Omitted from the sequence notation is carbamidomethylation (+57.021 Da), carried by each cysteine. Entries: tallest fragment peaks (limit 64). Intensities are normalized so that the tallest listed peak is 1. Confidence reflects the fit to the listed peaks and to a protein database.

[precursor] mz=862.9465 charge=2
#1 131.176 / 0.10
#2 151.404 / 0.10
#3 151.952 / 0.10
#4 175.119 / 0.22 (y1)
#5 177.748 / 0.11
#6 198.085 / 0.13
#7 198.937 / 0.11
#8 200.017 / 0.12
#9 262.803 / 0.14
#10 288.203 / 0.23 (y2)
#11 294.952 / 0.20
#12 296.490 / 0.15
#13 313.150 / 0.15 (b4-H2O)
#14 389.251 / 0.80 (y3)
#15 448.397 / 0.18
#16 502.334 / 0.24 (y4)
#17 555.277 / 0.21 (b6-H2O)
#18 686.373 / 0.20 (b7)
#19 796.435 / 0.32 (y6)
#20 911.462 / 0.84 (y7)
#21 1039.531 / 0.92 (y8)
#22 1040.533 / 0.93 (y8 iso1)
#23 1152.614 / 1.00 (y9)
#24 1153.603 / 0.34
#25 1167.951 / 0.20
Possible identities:
1. ASATELLQDYMLTLR, probability 0.99
Calculated mass: 1723.8815 Da
Precursor error: -1.8 ppm
Explained intensity: 75%
Bond coverage: 8 of 14
Protein: Cerebral cavernous malformations 2 protein (CCM2, Q9BSQ5)
Location: 293-307
Precursor neutral mass: 1723.878 Da
Residues the ladder does not order: A1-L6, Y10-M11

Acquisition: Sample species: Homo sapiens. Fragmented using HCD.